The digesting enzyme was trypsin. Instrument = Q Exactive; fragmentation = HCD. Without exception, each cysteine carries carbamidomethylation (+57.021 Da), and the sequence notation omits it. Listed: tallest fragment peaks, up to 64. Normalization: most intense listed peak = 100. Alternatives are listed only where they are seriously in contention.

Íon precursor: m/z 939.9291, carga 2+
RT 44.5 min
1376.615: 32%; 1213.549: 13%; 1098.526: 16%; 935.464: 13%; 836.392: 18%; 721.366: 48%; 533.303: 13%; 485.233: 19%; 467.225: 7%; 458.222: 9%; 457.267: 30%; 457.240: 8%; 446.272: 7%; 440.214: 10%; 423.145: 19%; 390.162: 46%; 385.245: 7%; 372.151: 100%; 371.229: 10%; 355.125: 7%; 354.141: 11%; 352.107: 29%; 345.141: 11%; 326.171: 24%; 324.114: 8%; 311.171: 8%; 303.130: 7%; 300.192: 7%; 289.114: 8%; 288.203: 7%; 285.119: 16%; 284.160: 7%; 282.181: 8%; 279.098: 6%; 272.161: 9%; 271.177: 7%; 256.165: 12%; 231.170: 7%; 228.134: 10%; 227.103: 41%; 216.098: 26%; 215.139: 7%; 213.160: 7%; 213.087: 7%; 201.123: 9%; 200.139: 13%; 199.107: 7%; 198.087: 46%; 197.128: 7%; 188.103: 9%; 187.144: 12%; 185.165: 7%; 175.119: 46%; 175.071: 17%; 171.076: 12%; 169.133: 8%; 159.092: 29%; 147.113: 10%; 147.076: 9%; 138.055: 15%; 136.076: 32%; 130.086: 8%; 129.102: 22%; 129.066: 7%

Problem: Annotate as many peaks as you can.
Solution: 136.076 (Y immonium), 147.076 (a_2), 175.071 (b_2), 175.119 (y_1), 187.144 (int. TI-28), 188.103 (int. NT-28), 197.128 (int. TI-18), 198.087 (int. NT-18), 215.139 (int. TI), 216.098 (int. NT), 271.177 (y_2-17), 272.161 (int. SAL), 279.098 (int. YN(+0.98)), 285.119 (int. SNT-18), 288.203 (y_2), 289.114 (b_3), 303.130 (int. SNT), 372.151 (b_4-18), 390.162 (b_4), 446.272 (y_4), 485.233 (b_5-18), 533.303 (y_5), 721.366 (y_7), 836.392 (y_8), 935.464 (y_9), 1098.526 (y_10), 1213.549 (y_11), 1376.615 (y_12)

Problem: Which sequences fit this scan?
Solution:
- SSNTIYN(+0.98)YVDGMSSALR	99%

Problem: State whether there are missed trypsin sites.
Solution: None present.